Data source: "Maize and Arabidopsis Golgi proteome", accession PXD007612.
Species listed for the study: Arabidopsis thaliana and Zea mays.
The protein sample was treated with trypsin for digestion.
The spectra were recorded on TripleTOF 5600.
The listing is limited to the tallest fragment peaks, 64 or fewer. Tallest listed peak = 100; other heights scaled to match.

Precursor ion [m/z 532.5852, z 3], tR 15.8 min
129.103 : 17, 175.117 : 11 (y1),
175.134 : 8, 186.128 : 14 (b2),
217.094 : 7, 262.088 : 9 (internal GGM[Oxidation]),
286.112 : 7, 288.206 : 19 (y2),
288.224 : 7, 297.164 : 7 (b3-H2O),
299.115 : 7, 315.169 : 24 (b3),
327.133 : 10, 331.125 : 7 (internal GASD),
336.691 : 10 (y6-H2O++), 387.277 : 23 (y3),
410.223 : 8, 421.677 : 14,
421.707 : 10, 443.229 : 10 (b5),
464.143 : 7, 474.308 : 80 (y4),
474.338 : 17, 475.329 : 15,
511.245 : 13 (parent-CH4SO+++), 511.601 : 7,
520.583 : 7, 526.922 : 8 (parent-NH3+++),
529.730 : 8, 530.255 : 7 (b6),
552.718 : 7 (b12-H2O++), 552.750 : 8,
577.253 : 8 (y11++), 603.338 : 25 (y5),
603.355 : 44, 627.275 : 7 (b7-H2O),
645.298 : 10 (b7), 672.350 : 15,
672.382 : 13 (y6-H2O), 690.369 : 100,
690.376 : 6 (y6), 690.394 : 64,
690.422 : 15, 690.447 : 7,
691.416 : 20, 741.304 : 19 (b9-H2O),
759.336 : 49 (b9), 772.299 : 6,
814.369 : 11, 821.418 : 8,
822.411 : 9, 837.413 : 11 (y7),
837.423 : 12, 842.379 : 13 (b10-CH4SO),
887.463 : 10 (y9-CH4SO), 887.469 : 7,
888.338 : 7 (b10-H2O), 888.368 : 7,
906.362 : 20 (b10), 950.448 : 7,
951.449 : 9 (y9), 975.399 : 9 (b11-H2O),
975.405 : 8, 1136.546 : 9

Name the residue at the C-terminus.
R, that is, arginine.

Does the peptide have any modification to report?
Yes, the peptide is modified: oxidation on M10.

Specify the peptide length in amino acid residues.
Number of residues: 16.

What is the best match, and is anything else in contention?
GKEGASDGGM[Oxidation]SESVIR
Estimated confidence: high, 99%

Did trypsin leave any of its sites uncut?
It contains 1, located after K2.

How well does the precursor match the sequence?
The calculated m/z is 532.5825, so the error is +5.1 ppm.